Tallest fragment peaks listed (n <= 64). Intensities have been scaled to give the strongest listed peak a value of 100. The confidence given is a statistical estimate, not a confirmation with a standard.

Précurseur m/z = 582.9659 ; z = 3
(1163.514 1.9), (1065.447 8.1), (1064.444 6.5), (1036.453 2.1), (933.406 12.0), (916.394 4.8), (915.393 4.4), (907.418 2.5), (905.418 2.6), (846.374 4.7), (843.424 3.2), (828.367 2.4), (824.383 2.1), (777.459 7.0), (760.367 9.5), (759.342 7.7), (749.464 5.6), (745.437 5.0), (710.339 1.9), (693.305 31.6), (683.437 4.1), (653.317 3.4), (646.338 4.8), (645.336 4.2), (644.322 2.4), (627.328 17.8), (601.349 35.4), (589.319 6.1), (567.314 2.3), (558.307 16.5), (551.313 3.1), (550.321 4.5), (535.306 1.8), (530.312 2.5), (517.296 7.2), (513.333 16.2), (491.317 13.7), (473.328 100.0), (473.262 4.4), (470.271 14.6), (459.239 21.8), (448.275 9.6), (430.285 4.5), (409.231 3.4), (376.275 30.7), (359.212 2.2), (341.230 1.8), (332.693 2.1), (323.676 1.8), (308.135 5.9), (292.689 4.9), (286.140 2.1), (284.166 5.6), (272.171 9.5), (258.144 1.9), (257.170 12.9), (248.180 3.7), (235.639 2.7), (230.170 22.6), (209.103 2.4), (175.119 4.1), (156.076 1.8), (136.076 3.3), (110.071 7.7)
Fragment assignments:
y1	376.275
y2	513.333
y2 2+	257.170
y3 2+	292.689
y4	683.437
b1	359.212
b2	473.262
b4	644.322
b5	759.342
b6	846.374
b7	933.406
b8	1064.444
b9	1163.514
b6-H2O	828.367
b7-H2O	915.393
b7-NH3	916.394
a7	905.418
a8	1036.453
Imm-H	110.071
cleaved tag	230.170
b8 M+1	1065.447
ID: [+229.1629]-ENNGDSSMVAHK[+229.1629] (firm)
Chemical formula: C66[13C]8H121N19[15N]2O25S | Intensity explained: 30% | Bonds covered: 10 of 11 | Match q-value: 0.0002

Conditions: Species listed for the study: Homo sapiens and Mus musculus. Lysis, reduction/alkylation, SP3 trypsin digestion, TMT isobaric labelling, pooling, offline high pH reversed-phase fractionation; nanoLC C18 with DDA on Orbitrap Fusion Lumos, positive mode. Recorded for this sample: method: TMT isobaric labelling, high pH reversed-phase fractionation, nanoLC-MS/MS DDA; fraction: fraction 7. The digestion used trypsin. Frag. method: HCD.